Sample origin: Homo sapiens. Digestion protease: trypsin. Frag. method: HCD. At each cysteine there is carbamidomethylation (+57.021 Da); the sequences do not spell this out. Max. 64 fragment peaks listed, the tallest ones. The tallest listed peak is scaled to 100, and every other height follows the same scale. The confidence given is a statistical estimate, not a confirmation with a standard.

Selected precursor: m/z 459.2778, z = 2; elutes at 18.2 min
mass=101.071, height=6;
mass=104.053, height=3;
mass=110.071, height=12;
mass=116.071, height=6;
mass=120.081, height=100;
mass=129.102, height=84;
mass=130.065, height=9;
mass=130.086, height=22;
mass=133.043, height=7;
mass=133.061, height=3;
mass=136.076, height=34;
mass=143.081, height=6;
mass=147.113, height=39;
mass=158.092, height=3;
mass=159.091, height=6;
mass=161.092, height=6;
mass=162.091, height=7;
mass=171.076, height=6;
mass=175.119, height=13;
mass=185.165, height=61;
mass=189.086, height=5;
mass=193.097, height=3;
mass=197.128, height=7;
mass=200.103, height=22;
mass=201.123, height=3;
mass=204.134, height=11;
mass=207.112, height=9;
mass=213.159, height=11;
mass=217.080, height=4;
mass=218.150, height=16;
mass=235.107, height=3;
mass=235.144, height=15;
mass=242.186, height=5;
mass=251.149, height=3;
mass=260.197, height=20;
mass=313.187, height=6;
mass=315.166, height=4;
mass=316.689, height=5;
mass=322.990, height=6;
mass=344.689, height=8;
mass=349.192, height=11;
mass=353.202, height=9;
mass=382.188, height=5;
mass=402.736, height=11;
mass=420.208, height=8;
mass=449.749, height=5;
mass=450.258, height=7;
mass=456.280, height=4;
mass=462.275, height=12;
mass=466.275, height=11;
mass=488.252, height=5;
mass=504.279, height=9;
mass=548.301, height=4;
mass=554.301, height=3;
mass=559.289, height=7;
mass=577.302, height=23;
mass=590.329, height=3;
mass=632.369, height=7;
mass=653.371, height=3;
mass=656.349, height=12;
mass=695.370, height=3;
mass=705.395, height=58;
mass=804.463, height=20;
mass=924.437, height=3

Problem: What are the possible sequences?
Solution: IVKDIMAK
Probability correct: 0.99
Not ruled out: none found

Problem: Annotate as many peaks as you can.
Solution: 104.053 imm. M, 129.102 y1-H2O, 130.086 y1-NH3, 147.113 y1, 185.165 a2, 201.123 y2-NH3, 213.159 b2, 218.150 y2, 344.689 y6-NH3++, 349.192 y3, 353.202 y6++, 402.736 y7++, 456.280 b4, 462.275 y4, 488.252 int. KDIM, 559.289 y5-H2O, 577.302 y5, 705.395 y6, 804.463 y7

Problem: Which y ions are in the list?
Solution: y1, y2, y3, y4, y5, y6 and y7.